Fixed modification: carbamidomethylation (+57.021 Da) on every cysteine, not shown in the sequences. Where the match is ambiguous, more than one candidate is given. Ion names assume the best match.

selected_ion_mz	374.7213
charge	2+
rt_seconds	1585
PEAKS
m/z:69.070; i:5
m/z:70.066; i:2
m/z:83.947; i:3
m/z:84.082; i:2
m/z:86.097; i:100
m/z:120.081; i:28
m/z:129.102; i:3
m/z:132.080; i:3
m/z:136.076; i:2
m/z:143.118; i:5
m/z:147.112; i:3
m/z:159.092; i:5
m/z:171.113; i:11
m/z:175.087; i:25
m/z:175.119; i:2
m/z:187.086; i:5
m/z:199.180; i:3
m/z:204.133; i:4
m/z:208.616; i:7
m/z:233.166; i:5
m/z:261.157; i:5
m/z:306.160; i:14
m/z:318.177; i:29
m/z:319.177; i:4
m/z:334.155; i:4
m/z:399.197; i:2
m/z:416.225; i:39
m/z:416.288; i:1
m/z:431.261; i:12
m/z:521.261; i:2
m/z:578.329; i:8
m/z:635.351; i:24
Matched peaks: 86.097 -> imm. L/I, 318.177 -> b3, 120.081 -> imm. F, 635.351 -> y7, 431.261 -> b4, 171.113 -> b2, 578.329 -> y6, 261.157 -> y3, 143.118 -> a2, 204.133 -> y2, 129.102 -> y1-H2O, 147.112 -> y1, 84.082 -> imm. K-NH3
Rank 1: IGFIGGGK [99%]
Formula: C35H57N9O9
Calculated mass: 747.4279 Da
Intensity explained: 64%
Backbone bonds with an ion: 7 of 7
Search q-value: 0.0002
Taxon: Psylliodes chrysocephalus
Residues the ladder does not order: none

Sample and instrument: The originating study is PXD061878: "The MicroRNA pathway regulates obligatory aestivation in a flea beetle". The sample was prepared from Psylliodes chrysocephalus. Experimental condition: material: whole body, adult females (pool of 4). Proteolytic enzyme: trypsin. Mass spectrometer: Q Exactive. Fragmentation method: HCD.